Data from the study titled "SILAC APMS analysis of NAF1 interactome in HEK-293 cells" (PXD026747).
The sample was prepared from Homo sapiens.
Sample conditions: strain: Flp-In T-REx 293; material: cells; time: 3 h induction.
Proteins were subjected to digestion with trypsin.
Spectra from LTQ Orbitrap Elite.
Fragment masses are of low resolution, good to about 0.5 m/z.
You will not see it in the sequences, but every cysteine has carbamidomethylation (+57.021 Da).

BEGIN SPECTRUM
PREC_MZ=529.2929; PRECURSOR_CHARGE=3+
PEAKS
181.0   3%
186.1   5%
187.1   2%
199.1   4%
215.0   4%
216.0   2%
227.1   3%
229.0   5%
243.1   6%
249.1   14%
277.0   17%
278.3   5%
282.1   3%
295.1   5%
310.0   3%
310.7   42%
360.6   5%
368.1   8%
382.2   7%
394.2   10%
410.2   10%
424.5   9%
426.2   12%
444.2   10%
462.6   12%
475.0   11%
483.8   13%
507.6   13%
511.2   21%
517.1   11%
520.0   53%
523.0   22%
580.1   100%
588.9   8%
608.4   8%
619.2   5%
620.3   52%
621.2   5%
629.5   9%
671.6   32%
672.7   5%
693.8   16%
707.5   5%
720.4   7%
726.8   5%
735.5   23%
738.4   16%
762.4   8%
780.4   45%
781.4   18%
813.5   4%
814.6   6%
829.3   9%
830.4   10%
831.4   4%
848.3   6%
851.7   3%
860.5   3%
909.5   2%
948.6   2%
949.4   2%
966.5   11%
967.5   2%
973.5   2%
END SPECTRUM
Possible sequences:
#1 QPAIISQLDPVNER[Label:13C(6)], 0.99
PTMs: a heavy SILAC label on R14
Chemical formula: C62[13C]6H114N20O23
Error: +0.1 ppm
Matched intensity: 32%
Bond coverage: 6 of 13
Peak annotations: y1 at 181.0 | y2 at 310.0 | y5^2 at 310.7 | y6^2 at 368.1 | b4 at 410.2 | y7^2 or y3 at 424.5 | b8^2 at 426.2 | b9-18^2 at 475.0 | b9^2 at 483.8 | y10^2 at 588.9 | y5 at 620.3 | y5+i at 621.2 | y6 at 735.5 | b7 at 738.4 | y7-18 at 830.4 | y7-18+i at 831.4 | y7 at 848.3 | b8 at 851.7 | b9-18 at 948.6 | b9 at 966.5 | b9+i at 967.5